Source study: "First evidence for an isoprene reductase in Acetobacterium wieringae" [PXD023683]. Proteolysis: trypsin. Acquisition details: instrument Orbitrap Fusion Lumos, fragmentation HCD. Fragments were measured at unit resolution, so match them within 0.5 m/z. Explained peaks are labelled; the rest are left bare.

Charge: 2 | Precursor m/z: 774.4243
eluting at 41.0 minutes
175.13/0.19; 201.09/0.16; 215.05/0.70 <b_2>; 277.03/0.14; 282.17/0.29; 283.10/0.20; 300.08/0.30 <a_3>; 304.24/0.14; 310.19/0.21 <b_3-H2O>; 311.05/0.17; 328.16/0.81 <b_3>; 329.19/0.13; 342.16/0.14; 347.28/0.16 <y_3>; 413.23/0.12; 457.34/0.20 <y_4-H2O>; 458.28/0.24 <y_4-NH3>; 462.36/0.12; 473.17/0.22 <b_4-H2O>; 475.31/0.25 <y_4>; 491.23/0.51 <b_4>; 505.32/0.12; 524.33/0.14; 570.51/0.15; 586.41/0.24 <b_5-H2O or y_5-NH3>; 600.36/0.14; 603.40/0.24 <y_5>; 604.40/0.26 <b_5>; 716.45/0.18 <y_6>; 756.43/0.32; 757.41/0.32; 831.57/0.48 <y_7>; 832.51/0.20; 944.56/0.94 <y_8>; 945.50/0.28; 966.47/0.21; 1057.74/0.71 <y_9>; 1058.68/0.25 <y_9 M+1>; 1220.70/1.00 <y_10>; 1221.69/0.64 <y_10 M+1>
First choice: (carb)-NGIYIIDLQQTVK, probability 0.85
Mods: carbamylation on the N-terminus
Chemical formula: C69H114N18O22
Calculated mass: 1546.8355 Da
Share of listed intensity explained: 70%
Stretches of unproven order: N1-G2, T11-K13